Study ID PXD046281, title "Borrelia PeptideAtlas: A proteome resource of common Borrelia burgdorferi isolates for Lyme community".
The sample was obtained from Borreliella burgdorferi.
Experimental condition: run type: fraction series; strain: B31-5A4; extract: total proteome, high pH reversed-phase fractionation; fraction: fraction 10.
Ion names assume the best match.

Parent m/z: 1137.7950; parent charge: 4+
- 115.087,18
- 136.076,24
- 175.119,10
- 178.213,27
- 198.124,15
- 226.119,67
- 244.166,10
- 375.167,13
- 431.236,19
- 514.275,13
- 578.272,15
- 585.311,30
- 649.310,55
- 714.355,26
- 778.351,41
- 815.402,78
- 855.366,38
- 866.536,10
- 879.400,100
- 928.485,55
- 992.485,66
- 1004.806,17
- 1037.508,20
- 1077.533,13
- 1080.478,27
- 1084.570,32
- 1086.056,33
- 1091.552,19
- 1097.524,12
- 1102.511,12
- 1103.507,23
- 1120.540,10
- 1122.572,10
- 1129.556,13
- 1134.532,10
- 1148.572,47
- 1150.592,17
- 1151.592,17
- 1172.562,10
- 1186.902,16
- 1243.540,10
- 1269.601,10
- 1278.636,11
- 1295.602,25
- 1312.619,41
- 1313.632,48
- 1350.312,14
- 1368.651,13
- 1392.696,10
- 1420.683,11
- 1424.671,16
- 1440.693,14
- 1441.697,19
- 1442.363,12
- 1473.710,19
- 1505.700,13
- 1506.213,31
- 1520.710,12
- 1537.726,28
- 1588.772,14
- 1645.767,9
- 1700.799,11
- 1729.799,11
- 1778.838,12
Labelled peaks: none
Matches: unassigned
Observed mass: 4547.151 Da